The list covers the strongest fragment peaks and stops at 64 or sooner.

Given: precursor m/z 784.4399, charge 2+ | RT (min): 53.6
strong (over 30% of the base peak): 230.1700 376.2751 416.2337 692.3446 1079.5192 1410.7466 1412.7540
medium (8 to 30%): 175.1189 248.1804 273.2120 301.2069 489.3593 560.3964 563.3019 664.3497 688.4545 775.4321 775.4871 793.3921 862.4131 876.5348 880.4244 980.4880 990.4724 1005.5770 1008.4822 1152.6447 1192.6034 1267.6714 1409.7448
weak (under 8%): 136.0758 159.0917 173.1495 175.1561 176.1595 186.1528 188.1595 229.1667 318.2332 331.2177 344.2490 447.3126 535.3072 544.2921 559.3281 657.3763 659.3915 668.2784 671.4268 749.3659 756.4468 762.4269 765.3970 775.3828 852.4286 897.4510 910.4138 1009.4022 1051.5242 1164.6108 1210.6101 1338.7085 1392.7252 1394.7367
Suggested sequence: (+229.16)-ADFETSQALK(+229.16)
Conf.: 0.99
Monoisotopic mass: 1566.8659 Da
Precursor mass error: -0.4 ppm
Matched intensity: 75%
Backbone bonds with an ion: 9 of 9
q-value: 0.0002
Protein's organism: Drosophila melanogaster
Order not fixed by the main ion series: none
Ions assigned: cleaved tag (230.1700), a1 (273.2120), b1 (301.2069), y1 (376.2751), b2 (416.2337), y2 (489.3593), a3 (535.3072), y3 (560.3964), b3 (563.3019), a4 (664.3497), y4-NH3 (671.4268), y4 (688.4545), b4 (692.3446), a5 (765.3970), b5-H2O (775.3828), parent-H2O++ (775.4321), y5 (775.4871), b5 (793.3921), a6 (852.4286), b6-H2O (862.4131), y6 (876.5348), b6 (880.4244), a7 (980.4880), b7-H2O (990.4724), y7 (1005.5770), b7 (1008.4822), a8 (1051.5242), b8 (1079.5192), y8 (1152.6447), a9 (1164.6108), b9 (1192.6034), y9 (1267.6714)

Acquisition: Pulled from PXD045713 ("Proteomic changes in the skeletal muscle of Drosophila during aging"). The sample is from Drosophila melanogaster. Conditions of this sample: run type: fraction series; strain: w1118; material: thorax (skeletal muscle), male; mixed conditions: age 1 week and 8 weeks; fraction: 12. Proteolytic enzyme: trypsin. Fragment spectra were generated by HCD and measured on Orbitrap Fusion.